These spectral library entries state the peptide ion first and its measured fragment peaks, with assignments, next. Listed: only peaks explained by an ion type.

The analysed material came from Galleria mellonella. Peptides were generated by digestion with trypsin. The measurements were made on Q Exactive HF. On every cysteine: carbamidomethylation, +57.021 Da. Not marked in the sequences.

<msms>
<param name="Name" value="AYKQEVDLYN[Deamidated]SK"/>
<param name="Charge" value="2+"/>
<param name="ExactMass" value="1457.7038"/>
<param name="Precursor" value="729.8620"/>
<productMz>201.123 207.113 216.135 229.118 234.145 235.108 257.160 258.109 292.166 331.163 344.147 349.173 357.177 363.203 392.182 457.227 472.206 473.253 485.276 491.261 494.225 507.210 512.236 539.761 540.262 604.299 607.310 612.811 620.303 625.321 694.339 702.349 719.377 721.351 740.346 834.397 839.415 947.494 950.450 951.435 968.460 1078.507 1079.495 1096.518 1224.616</productMz>
<relInt>59 567 143 67 1000 101 80 98 242 61 76 419 85 79 77 60 57 119 79 309 56 67 442 66 68 122 59 435 150 498 83 54 77 80 413 96 410 67 153 63 693 221 609 650 264</relInt>
<assignment>"int(EV-CO)" "a2" "y2-H2O" "int(EV)" "y2" "b2" "int(KQ)" "int(QE)" "int(YK)" "y3-H2O" "int(EVD)" "y3" "int(QEV)" "b3" "int(DLY)" "int(EVDL)" "int(QEVD)" "b4-H2O" "int(KQEV)" "b4" "y4-H2O" "int(DLYN[Deamidated])" "y4" "y9-H2O(2+)" "y9-H2O(2+) 13C" "y10-NH3(2+)" "y5-H2O" "y10(2+)" "b5" "y5" "y11(2+)" "b6-NH3" "b6" "precursor-NH3(2+)" "y6" "b7" "y7" "b8" "y8-H2O" "y8-NH3" "y8" "y9-H2O" "y9-NH3" "y9" "y10"</assignment>
</msms>
Confidence: high

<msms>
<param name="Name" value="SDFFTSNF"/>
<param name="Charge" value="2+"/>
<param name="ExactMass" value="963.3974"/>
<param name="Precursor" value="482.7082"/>
<productMz>203.067 263.102 280.130 322.140 332.125 350.135 367.166 378.182 396.192 410.173 469.207 497.207 570.255 580.241 598.251</productMz>
<relInt>538 345 214 55 98 1000 51 189 146 74 87 99 54 132 67</relInt>
<assignment>"b2" "y2-NH3" "y2" "a3" "b3-H2O" "b3" "y3" "int(FFT-H2O)" "int(FFT)" "int(DFF)" "a4" "b4" "a5" "b5-H2O" "b5"</assignment>
</msms>
Confidence: fairly high

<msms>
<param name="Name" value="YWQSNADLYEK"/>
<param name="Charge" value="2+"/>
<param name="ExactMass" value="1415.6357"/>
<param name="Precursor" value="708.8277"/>
<productMz>202.083 229.119 258.145 276.156 293.114 315.147 322.156 350.151 388.145 414.199 439.220 478.212 525.247 525.752 552.304 667.331 738.368 852.411 939.443 1049.486 1050.477 1067.501 1253.583</productMz>
<relInt>55 52 160 187 57 98 1000 555 112 52 429 66 65 81 386 182 217 197 754 165 708 429 66</relInt>
<assignment>"int(SN)" "int(DL)" "y2-H2O" "y2" "int(YE)" "int(WQ)" "a2" "b2" "int(SNAD)" "int(NADL)" "y3" "b3" "y9-H2O(2+)" "y9-H2O(2+) 13C" "y4" "y5" "y6" "y7" "y8" "y9-H2O" "y9-NH3" "y9" "y10"</assignment>
</msms>
Confidence: high